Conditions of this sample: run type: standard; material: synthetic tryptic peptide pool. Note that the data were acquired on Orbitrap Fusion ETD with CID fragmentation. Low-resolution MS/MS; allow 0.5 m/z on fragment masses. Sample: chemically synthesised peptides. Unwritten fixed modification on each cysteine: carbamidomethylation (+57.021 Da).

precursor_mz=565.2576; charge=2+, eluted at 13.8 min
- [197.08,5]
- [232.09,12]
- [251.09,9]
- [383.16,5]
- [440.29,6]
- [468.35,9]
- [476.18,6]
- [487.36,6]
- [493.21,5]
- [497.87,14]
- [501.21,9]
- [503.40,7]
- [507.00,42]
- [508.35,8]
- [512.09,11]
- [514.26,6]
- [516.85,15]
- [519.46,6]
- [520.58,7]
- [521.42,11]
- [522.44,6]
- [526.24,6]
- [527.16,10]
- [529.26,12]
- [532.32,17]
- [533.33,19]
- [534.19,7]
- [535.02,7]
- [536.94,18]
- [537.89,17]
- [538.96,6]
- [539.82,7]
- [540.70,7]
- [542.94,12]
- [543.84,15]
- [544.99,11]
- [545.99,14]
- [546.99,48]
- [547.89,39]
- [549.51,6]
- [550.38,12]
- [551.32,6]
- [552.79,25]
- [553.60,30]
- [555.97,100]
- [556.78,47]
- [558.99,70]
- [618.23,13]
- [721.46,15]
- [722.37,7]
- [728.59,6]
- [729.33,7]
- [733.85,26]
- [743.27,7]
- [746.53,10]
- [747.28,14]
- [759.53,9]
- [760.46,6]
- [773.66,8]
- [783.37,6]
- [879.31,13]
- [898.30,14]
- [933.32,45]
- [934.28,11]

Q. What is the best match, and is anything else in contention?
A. PVGEEAAEDGR
Match confidence: high

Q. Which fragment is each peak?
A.
- 555.97: precursor-H2O(2+)
- 546.99: y5
- 933.32: y9
- 516.85: y10(2+)
- 747.28: y7
- 898.30: b9
- 618.23: y6
- 232.09: y2
- 934.28: y9 M+1
- 512.09: b5
- 729.33: y7-H2O
- 783.37: b8
- 476.18: y4
- 383.16: b4
- 197.08: b2